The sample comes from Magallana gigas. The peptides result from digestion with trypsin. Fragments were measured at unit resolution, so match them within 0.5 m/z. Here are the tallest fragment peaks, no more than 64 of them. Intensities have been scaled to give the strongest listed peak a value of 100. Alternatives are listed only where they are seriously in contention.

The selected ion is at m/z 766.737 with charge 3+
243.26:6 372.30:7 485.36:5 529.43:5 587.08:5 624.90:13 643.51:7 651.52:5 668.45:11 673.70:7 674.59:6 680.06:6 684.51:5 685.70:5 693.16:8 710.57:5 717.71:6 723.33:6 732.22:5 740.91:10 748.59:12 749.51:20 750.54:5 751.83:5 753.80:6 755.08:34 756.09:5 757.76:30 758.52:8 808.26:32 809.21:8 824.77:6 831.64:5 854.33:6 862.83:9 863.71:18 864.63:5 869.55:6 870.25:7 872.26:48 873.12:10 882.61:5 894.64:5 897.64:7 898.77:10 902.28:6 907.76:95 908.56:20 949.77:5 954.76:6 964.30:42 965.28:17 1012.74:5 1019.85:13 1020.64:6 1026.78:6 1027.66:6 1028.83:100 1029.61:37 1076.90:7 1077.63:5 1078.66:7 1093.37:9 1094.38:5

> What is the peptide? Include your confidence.
LEELAQTEVLDTGKPIWEAR (prob. 99%)

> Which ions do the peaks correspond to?
m/z 372.30: b3
m/z 485.36: b4
m/z 748.59: y13-H2O 2+
m/z 757.76: y13 2+
m/z 808.26: y14 2+
m/z 869.55: b16 2+
m/z 872.26: y15 2+
m/z 898.77: y16-H2O 2+ or y16-NH3 2+
m/z 907.76: y16 2+
m/z 964.30: y17 2+
m/z 1019.85: y18-H2O 2+ or y18-NH3 2+
m/z 1028.83: y18 2+
m/z 1093.37: y19 2+